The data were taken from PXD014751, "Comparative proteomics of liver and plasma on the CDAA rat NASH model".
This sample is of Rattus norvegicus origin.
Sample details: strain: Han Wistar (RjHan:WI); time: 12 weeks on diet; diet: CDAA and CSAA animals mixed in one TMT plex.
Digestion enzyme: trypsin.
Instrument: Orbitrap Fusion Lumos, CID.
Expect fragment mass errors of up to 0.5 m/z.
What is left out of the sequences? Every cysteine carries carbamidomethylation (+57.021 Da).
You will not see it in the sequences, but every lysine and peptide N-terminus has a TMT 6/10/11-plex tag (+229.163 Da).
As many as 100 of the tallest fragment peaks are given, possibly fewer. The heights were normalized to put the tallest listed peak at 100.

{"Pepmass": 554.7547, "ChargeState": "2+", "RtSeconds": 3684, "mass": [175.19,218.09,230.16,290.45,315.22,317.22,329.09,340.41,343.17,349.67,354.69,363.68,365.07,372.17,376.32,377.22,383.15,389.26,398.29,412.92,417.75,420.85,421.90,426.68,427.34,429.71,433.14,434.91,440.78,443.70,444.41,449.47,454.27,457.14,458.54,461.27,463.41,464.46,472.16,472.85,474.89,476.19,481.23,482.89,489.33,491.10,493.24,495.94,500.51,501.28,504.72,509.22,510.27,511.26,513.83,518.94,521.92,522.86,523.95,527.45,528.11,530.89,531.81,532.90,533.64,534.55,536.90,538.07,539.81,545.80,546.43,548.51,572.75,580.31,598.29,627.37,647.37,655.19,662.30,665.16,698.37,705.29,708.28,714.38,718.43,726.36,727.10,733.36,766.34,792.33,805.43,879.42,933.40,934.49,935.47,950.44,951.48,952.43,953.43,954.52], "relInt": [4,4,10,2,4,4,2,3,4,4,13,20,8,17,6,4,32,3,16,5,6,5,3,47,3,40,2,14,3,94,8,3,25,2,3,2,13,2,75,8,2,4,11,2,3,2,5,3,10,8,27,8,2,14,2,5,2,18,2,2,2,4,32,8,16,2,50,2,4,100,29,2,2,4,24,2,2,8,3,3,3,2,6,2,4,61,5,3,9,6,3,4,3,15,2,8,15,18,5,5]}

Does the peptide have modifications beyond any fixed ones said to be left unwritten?
No modification to report.

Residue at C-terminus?
It is phenylalanine (F).

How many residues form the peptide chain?
8 residues in total.

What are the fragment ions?
mz,ion
383.15,y(3)
655.19,y(6)
792.33,y(7)
317.22,b(1)
454.27,b(2)
726.36,b(5)
363.68,b(5)(2+)
443.70,b(6)(2+)
472.16,b(7)(2+)
365.07,y(3)-H2O
708.28,b(5)-H2O
511.26,b(3) or y(4)
598.29,y(5) or b(4)
545.80,precursor-H2O(2+)

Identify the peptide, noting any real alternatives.
SHGSQCGF 99%

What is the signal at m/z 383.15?
m/z 383.15 is labelled y(3), which refers to the last 3 residues (CGF), charge 1+.